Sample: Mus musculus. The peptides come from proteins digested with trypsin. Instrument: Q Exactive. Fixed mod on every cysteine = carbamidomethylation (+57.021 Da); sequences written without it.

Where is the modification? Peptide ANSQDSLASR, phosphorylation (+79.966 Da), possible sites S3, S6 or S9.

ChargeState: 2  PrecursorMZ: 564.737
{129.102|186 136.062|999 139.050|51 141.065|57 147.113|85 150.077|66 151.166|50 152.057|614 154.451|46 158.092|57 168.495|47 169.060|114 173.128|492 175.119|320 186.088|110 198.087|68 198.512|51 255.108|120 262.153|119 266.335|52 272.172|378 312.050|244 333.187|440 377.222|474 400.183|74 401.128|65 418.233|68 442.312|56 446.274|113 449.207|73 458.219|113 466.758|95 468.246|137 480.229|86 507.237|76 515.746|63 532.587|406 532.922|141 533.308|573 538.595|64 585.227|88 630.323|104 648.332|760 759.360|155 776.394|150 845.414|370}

Assigned site S3: ANS(+79.97)QDSLASR. Ion(s) y5 at 533.308, y6 at 648.332 and y7 at 776.394: match for S3, no match for S6. The observation of y3 at 333.187, y5 at 533.308 and y6 at 648.332 is consistent with S3 and inconsistent with S9.

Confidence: near certain
Fragment annotation:
648.332: y6
533.308: y5
333.187: y3
845.414: y8-H3PO4
175.119: y1
759.360: y7-NH3
776.394: y7
255.108: b3-H3PO4
262.153: y2
169.060: b2-NH3
446.274: y4
186.088: b2
630.323: y6-H2O
585.227: b6-H3PO4
480.229: y9-H3PO4^2
515.746: parent-H3PO4^2
158.092: a2